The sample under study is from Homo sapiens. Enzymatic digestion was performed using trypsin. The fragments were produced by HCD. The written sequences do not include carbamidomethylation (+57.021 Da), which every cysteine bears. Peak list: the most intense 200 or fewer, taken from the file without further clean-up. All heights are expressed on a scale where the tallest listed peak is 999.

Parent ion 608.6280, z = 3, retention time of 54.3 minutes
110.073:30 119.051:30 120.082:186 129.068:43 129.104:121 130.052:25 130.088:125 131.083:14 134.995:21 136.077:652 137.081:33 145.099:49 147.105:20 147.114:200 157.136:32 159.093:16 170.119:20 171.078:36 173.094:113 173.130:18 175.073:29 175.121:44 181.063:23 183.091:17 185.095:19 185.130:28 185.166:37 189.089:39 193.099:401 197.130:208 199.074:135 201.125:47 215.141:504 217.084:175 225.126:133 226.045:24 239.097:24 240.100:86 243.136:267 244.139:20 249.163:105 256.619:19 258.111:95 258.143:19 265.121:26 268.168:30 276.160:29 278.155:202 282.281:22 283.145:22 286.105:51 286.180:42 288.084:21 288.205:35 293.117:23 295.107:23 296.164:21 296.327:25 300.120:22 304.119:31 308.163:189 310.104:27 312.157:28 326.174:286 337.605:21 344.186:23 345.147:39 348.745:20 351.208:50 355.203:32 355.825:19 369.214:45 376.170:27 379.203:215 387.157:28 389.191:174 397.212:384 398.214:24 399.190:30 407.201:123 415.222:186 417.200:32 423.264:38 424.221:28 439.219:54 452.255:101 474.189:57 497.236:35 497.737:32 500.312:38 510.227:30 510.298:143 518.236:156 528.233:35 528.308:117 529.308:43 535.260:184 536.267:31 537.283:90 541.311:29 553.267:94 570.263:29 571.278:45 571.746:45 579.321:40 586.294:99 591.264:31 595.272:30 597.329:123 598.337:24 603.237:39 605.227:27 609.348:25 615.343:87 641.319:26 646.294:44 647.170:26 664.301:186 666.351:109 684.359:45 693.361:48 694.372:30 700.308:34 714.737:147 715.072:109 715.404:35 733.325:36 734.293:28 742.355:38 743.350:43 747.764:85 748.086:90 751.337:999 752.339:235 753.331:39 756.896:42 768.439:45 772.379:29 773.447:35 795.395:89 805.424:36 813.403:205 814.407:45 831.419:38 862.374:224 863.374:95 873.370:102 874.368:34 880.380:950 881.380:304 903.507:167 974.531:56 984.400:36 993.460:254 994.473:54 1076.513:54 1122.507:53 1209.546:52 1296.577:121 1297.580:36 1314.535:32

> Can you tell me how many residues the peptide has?
A total of 16 residues.

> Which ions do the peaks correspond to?
147.11 y1; 278.16 y2; 407.20 y3; 535.26 y4; 664.30 y5; 751.34 y6; 376.17 y6²⁺; 880.38 y7; 993.46 y8; 497.24 y8²⁺; 1122.51 y9; 1209.55 y10; 1296.58 y11; 243.14 b2; 344.19 b3; 415.22 b4; 528.31 b5; 615.34 b6; 831.42 b8; 129.10 y1-H2O; 130.09 y1-NH3; 389.19 y3-H2O; 518.24 y4-NH3; 646.29 y5-H2O; 733.33 y6-H2O; 862.37 y7-H2O; 225.13 b2-H2O; 326.17 b3-H2O; 397.21 b4-H2O; 510.30 b5-H2O; 597.33 b6-H2O; 684.36 b7-H2O; 813.40 b8-H2O; 215.14 a2; 500.31 a5; 145.10 internal TA-CO; 157.14 internal AL-CO; 173.09 internal TA; 173.13 internal LS-CO; 175.07 internal SS; 185.13 internal AL; 189.09 internal SE-CO; 199.07 internal SE-H2O; 201.13 internal LS; 217.08 internal SE; 240.10 internal EQ-H2O; 258.11 internal EQ; 268.17 internal ITA-H2O; 286.11 internal SSE-H2O; 286.18 internal ITA; 304.12 internal SSE; 345.15 internal SEQ; 387.16 internal EQE; 417.20 internal LSSE; 474.19 internal ESEQ; 244.14 b2 iso1; 398.21 b4-H2O iso1; 497.74 y8²⁺ iso1; 529.31 b5 iso1; 536.27 y4 iso1; 598.34 b6-H2O iso1; 752.34 y6 iso1; 814.41 b8-H2O iso1; 863.37 y7-H2O iso1; 881.38 y7 iso1; 1297.58 y11 iso1

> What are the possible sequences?
EITALSSEIESEQEMK
Reliability: very high